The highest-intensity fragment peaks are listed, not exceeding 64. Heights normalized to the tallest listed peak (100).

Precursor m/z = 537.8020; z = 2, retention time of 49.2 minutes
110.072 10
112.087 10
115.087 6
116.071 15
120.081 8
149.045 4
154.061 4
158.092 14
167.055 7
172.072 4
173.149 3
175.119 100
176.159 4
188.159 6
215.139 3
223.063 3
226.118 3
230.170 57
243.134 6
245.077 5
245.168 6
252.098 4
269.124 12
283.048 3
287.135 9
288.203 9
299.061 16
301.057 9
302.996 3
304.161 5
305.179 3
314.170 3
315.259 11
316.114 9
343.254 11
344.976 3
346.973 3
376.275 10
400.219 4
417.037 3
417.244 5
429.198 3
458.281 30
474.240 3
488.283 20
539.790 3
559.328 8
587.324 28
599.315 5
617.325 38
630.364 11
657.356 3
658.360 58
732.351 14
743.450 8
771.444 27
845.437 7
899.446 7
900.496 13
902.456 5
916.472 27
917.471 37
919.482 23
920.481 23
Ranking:
1. [TMT6plex]-IDEALER, probability 0.99
PTMs: a TMT 6/10/11-plex tag on the N-terminus
Theoretical neutral mass: 1073.5920 Da
Mass error: -2.4 ppm
Share of listed intensity explained: 62%
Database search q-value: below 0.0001
From protein: Dystrophin (DMD, A0A9L0RJK9)
Observed mass: 1073.589 Da
Order taken from the database: none
What each peak is:
- 175.119: y1
- 658.360: b4
- 230.170: cleaved tag
- 617.325: y5
- 458.281: b2
- 587.324: b3
- 771.444: b5
- 488.283: y4
- 158.092: y1-NH3
- 732.351: y6
- 315.259: a1
- 343.254: b1
- 630.364: a4
- 112.087: Imm-R-NH3
- 316.114: int(DEA)
- 287.135: y2-NH3
- 743.450: a5
- 559.328: a3
- 243.134: int(LE)
- 599.315: y5-H2O
- 304.161: y2
- 245.077: int(DE)
- 417.244: y3
- 400.219: y3-NH3
- 215.139: int(LE-CO)
- 314.170: int(EAL)
- 429.198: int(DEAL)

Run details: This one is from Equus caballus. The sample: strain: Warmblood; material: gluteus medius muscle; mixed groups: myofibrillar myopathy and control horses in one TMT10 set; extract: RIPA buffer protein extract, tryptic peptides. The digesting enzyme was trypsin. The spectra were recorded on Q Exactive HF.